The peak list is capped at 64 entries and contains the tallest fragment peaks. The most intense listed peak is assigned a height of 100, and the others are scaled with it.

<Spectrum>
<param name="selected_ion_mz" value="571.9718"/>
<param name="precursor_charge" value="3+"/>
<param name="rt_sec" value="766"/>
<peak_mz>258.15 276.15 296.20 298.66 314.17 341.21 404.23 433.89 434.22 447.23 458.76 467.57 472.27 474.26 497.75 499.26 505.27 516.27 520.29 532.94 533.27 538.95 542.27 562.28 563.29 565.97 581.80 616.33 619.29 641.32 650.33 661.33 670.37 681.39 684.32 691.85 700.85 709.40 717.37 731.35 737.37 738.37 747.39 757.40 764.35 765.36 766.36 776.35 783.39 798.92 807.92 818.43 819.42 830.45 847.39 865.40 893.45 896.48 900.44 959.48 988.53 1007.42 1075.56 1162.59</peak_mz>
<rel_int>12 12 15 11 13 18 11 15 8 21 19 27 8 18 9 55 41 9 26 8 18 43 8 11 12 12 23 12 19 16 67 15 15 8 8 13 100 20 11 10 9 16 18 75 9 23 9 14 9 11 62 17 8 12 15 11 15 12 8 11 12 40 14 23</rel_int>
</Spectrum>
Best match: VTITHSSGLAKDEVEK
Confidence in the match: near certain, 99%
Runners-up: n/a
Chemical formula: C73H124N20O27
Calculated monoisotopic mass: 1712.8945 Da
Error: -0.5 ppm
Observed mass: 1712.894 Da
Assigned peaks:
mz,ion
276.15,y(2)
619.29,y(5)
747.39,y(6)
818.43,y(7)
988.53,y(9)
1075.56,y(10)
1162.59,y(11)
581.80,y(11)^2
650.33,y(12)^2
700.85,y(13)^2
467.57,y(13)^3
757.40,y(14)^2
505.27,y(14)^3
807.92,y(15)^2
538.95,y(15)^3
896.48,b(9)
258.15,y(2)-H2O
641.32,y(12)-H2O^2
691.85,y(13)-H2O^2
798.92,y(15)-H2O^2
296.20,b(3)-H2O
565.97,prec-H2O^3

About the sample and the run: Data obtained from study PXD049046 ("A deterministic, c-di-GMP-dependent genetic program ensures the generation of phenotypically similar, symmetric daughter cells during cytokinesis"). The sample was prepared from Myxococcus xanthus. Enzyme: trypsin. The instrument was Orbitrap Exploris 480, and the fragmentation method was HCD.